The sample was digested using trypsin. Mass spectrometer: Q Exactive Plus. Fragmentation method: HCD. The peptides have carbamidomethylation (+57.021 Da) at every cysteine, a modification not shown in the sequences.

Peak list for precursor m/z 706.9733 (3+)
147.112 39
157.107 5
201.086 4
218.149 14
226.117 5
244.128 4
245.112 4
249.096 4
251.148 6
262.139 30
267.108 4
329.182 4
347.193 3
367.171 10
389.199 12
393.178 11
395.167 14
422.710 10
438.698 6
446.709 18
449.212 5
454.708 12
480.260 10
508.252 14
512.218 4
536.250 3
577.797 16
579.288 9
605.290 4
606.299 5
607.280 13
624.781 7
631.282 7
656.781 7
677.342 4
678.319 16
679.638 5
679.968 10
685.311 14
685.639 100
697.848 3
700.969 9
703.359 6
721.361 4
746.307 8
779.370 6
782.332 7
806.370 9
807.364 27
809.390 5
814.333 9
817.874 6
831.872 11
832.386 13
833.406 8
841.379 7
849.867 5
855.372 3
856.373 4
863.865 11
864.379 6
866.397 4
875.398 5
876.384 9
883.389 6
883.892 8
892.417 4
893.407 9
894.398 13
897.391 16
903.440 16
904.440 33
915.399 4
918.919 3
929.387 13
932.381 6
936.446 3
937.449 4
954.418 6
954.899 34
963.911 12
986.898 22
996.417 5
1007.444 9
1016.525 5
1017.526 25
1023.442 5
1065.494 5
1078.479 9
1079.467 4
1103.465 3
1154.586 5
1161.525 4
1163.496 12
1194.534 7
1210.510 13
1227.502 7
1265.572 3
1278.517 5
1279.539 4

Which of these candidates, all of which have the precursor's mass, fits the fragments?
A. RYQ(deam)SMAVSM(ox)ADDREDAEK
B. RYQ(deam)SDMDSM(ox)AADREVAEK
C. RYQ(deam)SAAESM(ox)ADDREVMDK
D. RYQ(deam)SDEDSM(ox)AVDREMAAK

Result: C, RYQ(deam)SAAESM(ox)ADDREVMDK.

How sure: 95%
Marked peaks:
y1 147.112
y2 262.139
y3 393.178
y6^2 389.199
y7 892.417
y7^2 446.709
y8 1007.444
y9 1078.479
y11^2 656.781
b3 449.212
b4 536.250
b5 607.280
b6 678.319
b7 807.364
b8 894.398
b11 1227.502
b14^2 814.333
b15^2 863.865
b16^2 929.387
b17^2 986.898
y2-18 244.128
y2-17 245.112
y7-17 875.398
y11-64^2 624.781
b8-18 876.384
b8-18^2 438.698
b9-18^2 512.218
b11-64 1163.496
b12-64 1278.517
a4 508.252
a5 579.288
a7 779.370
a8 866.397
precursor-64^3 685.639
precursor-18^3 700.969